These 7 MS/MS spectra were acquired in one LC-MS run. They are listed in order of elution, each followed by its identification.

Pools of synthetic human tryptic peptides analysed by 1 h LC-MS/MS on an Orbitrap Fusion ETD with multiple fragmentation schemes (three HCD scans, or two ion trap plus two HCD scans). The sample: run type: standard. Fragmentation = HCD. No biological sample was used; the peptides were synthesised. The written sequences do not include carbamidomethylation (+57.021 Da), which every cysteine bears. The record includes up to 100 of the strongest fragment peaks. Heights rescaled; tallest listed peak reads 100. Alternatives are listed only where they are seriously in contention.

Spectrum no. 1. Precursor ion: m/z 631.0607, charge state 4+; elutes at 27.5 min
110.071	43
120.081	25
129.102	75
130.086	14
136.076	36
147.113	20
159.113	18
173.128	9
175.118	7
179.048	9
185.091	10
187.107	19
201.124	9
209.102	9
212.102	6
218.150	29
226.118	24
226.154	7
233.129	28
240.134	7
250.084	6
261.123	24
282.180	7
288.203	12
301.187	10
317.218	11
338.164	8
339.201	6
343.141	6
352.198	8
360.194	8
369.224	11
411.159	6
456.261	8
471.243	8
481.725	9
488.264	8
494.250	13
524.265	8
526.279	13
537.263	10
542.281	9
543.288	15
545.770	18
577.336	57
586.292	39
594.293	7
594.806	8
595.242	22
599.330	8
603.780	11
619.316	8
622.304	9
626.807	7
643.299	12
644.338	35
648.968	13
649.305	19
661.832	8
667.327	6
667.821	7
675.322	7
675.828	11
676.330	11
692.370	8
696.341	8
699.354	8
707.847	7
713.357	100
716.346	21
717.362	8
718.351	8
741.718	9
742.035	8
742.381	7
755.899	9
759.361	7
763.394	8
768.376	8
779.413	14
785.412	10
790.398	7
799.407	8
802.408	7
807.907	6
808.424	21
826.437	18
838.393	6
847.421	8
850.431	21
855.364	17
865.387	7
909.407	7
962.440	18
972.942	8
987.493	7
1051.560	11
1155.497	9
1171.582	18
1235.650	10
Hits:
* KPGGMKAGTFDPYPSHSADPYVAK [99%]
Calculated mass: 2520.2107 Da
Bond coverage: 15 of 23
Neutral mass: 2520.214 Da
Labelled peaks: 110.07 is H immonium, 120.08 is F immonium, 129.10 is y1-H2O, 130.09 is y1-NH3, 136.08 is Y immonium, 147.11 is y1, 159.11 is y3^2+, 201.12 is y2-NH3, 212.10 is int PGG, 218.15 is y2, 226.15 is b2, 317.22 is y3, 343.14 is int PGGM, 360.19 is int PYV, 411.16 is int HSAD, 471.24 is b5, 488.26 is b10^2+, 494.25 is y9^2+, 537.26 is b11-NH3^2+, 545.77 is b11^2+, 577.34 is y5, 586.29 is y11^2+, 594.29 is b12^2+, 599.33 is b6, 626.81 is prec-NH3^4+, 648.97 is b19^3+, 649.31 is b19^3+ iso1, 667.33 is b13-NH3^2+, 667.82 is y12^2+, 675.32 is y6-NH3, 675.83 is b13^2+, 676.33 is b13^2+ iso1, 692.37 is y6, 707.85 is y13-NH3^2+, 716.35 is y13^2+, 759.36 is b15-NH3^2+, 763.39 is y7, 838.39 is y15-H2O^2+, 850.43 is y8, 972.94 is b19^2+, 987.49 is y9, 1171.58 is y11

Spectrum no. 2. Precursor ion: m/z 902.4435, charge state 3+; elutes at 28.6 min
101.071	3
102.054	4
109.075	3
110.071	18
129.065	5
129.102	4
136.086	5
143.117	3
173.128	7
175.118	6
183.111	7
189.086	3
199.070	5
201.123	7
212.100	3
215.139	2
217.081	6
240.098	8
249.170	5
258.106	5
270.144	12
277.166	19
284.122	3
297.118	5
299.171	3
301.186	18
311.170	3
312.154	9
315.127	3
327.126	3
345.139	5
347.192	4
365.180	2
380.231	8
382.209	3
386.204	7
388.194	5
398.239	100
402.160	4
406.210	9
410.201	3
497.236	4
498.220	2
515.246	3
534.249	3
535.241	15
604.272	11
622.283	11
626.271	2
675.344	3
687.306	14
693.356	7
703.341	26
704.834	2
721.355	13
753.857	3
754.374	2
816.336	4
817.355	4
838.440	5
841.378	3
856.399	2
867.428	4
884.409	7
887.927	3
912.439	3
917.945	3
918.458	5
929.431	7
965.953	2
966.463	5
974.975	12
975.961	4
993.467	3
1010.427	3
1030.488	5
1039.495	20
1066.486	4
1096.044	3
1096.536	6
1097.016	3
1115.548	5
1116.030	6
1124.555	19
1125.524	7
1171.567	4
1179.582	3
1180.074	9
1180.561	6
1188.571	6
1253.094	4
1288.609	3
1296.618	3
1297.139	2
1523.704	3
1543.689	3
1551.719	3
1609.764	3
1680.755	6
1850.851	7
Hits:
* LSEQGIENTNIVREESNQEHPPGK [99%]
Calculated mass: 2704.3052 Da
Bond coverage: 14 of 23
Neutral mass: 2704.309 Da
Labelled peaks: 101.07 is Q immonium, 102.05 is E immonium, 110.07 is H immonium, 129.10 is y1-H2O, 173.13 is a2, 183.11 is b2-H2O, 189.09 is int SE-CO, 199.07 is int SE-H2O, 201.12 is b2, 217.08 is int SE, 240.10 is int EQ-H2O, 258.11 is int EQ, 297.12 is int EQG-H2O, 299.17 is int QGI, 301.19 is y3, 312.15 is b3-H2O, 315.13 is int EQG, 327.13 is int SEQ-H2O, 345.14 is int SEQ, 380.23 is y4-H2O, 388.19 is y7-NH3^2+, 398.24 is y4, 402.16 is int SEQG, 497.24 is y9^2+, 498.22 is b5-NH3, 515.25 is b5, 626.27 is y11^2+, 753.86 is y13^2+, 867.43 is y15^2+, 917.95 is y16^2+, 966.46 is y17-NH3^2+, 974.98 is y17^2+, 993.47 is y9, 1030.49 is y18-H2O^2+, 1039.50 is y18^2+, 1096.04 is y19^2+, 1115.55 is y20-H2O^2+, 1116.03 is y20-NH3^2+, 1124.56 is y20^2+, 1179.58 is y21-H2O^2+, 1180.07 is y21-NH3^2+, 1188.57 is y21^2+, 1253.09 is y22^2+, 1296.62 is y23^2+
Apparently also in the isolation window: LEQERQNVEGGPEGLHLEPGNEDR/3 at m/z 901.43, with 175.12 is y1, 687.31 is y6, 929.43 is y8, 1066.49 is y9, 1523.70 is b14

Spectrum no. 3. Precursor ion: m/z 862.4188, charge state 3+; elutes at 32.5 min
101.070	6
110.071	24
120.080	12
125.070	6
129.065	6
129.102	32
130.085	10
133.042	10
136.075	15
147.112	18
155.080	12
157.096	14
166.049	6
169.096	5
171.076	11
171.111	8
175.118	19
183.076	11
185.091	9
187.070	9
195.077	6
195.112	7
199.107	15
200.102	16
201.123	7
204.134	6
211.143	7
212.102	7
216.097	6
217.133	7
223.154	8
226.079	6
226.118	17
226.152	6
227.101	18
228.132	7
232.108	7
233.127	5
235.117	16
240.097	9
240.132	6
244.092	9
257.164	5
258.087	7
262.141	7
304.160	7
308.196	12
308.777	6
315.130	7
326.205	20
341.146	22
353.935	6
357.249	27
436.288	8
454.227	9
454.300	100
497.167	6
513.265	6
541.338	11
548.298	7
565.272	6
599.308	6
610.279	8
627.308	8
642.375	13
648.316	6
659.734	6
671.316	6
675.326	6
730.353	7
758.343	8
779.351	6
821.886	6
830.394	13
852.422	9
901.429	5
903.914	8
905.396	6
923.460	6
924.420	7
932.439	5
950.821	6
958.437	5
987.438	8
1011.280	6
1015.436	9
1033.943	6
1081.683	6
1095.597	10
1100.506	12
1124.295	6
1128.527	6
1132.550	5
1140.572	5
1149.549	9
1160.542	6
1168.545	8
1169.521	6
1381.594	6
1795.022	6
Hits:
* AQDEARSPCLSSTSPENITSPPLK [99%]
Calculated mass: 2584.2439 Da
Bond coverage: 12 of 23
Neutral mass: 2584.235 Da
Labelled peaks: 101.07 is Q immonium, 129.10 is y1-H2O, 130.09 is y1-NH3, 133.04 is C(cam) immonium, 147.11 is y1, 183.08 is b2-NH3, 200.10 is b2, 308.20 is int PPL, 315.13 is b3, 341.15 is int PEN, 357.25 is y3, 454.23 is int PENI, 454.30 is y4, 541.34 is y5, 548.30 is y10^2+, 642.38 is y6, 671.32 is b6, 758.34 is b7, 987.44 is a9, 1015.44 is b9, 1095.60 is y10, 1128.53 is b10

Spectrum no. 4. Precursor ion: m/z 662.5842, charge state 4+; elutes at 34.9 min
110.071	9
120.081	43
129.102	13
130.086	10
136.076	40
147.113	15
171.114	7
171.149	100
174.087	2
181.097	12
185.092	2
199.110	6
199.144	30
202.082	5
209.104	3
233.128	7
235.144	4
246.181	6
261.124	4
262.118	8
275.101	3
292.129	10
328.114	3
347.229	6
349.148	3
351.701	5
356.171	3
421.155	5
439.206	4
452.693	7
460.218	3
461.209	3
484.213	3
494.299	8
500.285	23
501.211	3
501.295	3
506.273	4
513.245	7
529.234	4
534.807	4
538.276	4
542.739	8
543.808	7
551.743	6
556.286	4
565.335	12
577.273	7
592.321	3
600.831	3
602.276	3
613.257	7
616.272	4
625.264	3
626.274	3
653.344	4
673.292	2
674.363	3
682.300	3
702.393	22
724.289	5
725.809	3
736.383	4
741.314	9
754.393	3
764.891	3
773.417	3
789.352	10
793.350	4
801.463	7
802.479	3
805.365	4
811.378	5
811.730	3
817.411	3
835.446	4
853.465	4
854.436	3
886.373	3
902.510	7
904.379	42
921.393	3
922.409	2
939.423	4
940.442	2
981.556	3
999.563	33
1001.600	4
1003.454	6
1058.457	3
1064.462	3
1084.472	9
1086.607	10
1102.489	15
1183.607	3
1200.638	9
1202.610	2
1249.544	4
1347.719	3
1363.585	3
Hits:
* VVYQERPDDPTFNSPTVHAFTVK [99%]
Calculated mass: 2646.3078 Da
Bond coverage: 12 of 22
Neutral mass: 2646.308 Da
Labelled peaks: 110.07 is H immonium, 120.08 is F immonium, 129.10 is y1-H2O, 130.09 is y1-NH3, 136.08 is Y immonium, 147.11 is y1, 171.11 is int PT-CO, 171.15 is a2, 174.09 is int NS-CO, 181.10 is int PT-H2O, 185.09 is int SP, 199.11 is int PT, 199.14 is b2, 202.08 is int NS, 209.10 is int HA, 246.18 is y2, 262.12 is int FN, 292.13 is int YQ, 328.11 is int PDD, 347.23 is y3, 349.15 is int FNS, 351.70 is y6^2+, 356.17 is int HAF, 460.22 is int PTFN, 484.21 is int RPDD, 494.30 is y4, 500.29 is y9^2+, 506.27 is int PTVHA, 565.34 is y5, 577.27 is int YQER, 653.34 is int PTVHAF, 674.36 is y12^2+, 702.39 is y6, 764.89 is y14-NH3^2+, 801.46 is y7, 902.51 is y8, 981.56 is y9-H2O, 999.56 is y9, 1183.61 is y11-NH3, 1200.64 is y11, 1347.72 is y12

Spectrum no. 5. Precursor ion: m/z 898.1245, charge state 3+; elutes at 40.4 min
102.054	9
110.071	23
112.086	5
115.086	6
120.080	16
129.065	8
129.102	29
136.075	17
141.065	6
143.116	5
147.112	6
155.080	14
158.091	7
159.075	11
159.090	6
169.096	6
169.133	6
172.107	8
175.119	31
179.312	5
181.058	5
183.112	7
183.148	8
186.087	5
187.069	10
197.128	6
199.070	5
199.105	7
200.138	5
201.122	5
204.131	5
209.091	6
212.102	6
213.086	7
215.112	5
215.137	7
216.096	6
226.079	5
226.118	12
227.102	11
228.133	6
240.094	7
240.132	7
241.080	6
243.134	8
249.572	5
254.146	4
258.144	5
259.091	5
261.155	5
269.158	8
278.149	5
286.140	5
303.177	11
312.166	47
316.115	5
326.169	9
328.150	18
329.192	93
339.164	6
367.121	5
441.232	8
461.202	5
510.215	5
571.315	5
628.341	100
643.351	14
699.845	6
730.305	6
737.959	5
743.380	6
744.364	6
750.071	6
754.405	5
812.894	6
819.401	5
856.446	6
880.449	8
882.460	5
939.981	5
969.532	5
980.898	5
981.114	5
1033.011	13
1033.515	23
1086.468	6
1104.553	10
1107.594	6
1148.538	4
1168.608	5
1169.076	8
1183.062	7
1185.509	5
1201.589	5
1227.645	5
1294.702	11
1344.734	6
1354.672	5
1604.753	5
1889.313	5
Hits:
* GEEEEREVQVGRPEVLLDGLEPGR [99%]
Calculated mass: 2691.3464 Da
Bond coverage: 14 of 23
Neutral mass: 2691.352 Da
Labelled peaks: 102.05 is E immonium, 112.09 is R-NH3 immonium, 158.09 is y1-NH3, 159.08 is a2, 175.12 is y1, 187.07 is b2, 215.11 is y2-NH3, 286.14 is int LDG, 312.17 is y3-NH3, 316.12 is b3, 326.17 is int PEV, 329.19 is y3, 571.32 is y5, 628.34 is y6, 699.85 is b12^2+, 730.31 is b6, 743.38 is y7, 754.41 is y14^2+, 812.89 is b14^2+, 856.45 is y8, 969.53 is y9, 1033.01 is b18^2+, 1033.52 is b18^2+ iso1, 1086.47 is b9, 1294.70 is y12

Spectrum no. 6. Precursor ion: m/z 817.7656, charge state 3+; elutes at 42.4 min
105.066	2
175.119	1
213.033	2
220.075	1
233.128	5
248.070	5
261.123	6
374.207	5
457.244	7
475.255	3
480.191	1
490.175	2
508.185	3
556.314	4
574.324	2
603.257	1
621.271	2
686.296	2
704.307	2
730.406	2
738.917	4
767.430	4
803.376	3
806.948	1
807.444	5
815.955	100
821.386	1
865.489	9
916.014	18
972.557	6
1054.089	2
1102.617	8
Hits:
* SCPYLTVPGPPGAESGAPVRLGLR [90%]
Calculated mass: 2450.2740 Da
Bond coverage: 9 of 23
Neutral mass: 2450.275 Da
Labelled peaks: 175.12 is y1, 220.08 is a2, 233.13 is int PY-CO, 248.07 is b2, 261.12 is int PY, 374.21 is int PYL, 475.26 is int PYLT, 480.19 is a4, 490.18 is b4-H2O, 508.19 is b4, 574.32 is int PYLTV, 603.26 is b5-H2O, 621.27 is b5, 704.31 is b6-H2O, 730.41 is y15-NH3^2+, 738.92 is y15^2+, 767.43 is y16^2+, 803.38 is b7-H2O, 806.95 is y17-H2O^2+, 807.44 is y17-NH3^2+, 815.96 is y17^2+, 821.39 is b7, 865.49 is y18^2+, 916.01 is y19^2+, 972.56 is y20^2+, 1054.09 is y21^2+, 1102.62 is y22^2+

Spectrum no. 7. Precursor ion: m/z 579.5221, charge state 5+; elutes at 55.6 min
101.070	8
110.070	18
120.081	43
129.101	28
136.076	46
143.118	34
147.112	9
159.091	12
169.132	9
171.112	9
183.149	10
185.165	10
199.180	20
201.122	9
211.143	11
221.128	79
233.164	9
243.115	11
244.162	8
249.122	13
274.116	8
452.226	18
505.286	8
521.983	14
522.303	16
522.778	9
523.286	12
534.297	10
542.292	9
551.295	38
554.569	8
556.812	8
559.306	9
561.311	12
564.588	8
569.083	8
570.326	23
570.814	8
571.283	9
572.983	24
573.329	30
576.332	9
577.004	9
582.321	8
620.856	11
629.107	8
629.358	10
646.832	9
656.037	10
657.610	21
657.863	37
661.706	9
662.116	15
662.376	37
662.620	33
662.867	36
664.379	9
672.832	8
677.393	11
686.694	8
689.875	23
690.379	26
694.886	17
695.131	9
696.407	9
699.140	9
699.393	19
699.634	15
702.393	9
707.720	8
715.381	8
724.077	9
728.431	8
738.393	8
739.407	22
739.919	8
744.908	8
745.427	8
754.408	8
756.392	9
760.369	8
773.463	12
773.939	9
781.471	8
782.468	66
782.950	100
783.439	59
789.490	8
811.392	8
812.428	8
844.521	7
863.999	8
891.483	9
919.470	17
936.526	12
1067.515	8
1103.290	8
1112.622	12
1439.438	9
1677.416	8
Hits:
* TFDWYLKNVYPLLKPLHTIVGYGR [90%]
Calculated mass: 2892.5691 Da
Bond coverage: 10 of 23
Neutral mass: 2892.574 Da
Labelled peaks: 110.07 is H immonium, 120.08 is F immonium, 136.08 is Y immonium, 159.09 is W immonium, 221.13 is a2, 249.12 is b2, 452.23 is y4, 521.98 is y14^3+, 551.30 is y5, 556.81 is y10^2+, 559.31 is y23^5+, 576.33 is y15^3+, 620.86 is y11^2+, 664.38 is y6, 677.39 is y12^2+, 773.46 is y14-H2O^2+, 782.47 is y14^2+, 864.00 is y15^2+, 891.48 is b14^2+, 1112.62 is y10